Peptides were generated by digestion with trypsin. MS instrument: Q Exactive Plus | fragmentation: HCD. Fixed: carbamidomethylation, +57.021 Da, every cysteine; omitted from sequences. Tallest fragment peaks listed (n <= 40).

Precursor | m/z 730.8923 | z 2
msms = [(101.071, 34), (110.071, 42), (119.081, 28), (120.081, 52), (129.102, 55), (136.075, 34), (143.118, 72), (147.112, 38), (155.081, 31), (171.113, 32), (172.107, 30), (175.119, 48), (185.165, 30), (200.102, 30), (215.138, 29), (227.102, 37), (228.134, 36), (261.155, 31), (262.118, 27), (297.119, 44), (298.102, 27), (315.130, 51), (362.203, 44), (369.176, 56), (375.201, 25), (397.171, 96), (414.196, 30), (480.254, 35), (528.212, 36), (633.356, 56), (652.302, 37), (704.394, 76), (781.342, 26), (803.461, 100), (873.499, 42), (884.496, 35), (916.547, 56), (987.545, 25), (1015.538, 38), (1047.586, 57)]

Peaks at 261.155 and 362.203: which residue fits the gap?
That is a gap of 101.048, so it matches threonine (T) (residue mass 101.048).

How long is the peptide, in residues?
14 amino acid residues.

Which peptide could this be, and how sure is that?
QADVMIVAGTLTNK
Confidence: 99%

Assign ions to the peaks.
- 101.071: a_1
- 129.102: y_1-H2O
- 143.118: VA-CO internal
- 147.112: y_1
- 171.113: VA internal
- 172.107: a_2
- 200.102: b_2
- 215.138: TL internal
- 228.134: VAG internal
- 261.155: y_2
- 297.119: b_3-H2O
- 298.102: b_3-NH3
- 315.130: b_3
- 362.203: y_3
- 397.171: b_4-NH3
- 414.196: b_4
- 528.212: b_5-NH3
- 633.356: y_6
- 704.394: y_7
- 803.461: y_8
- 916.547: y_9
- 1047.586: y_10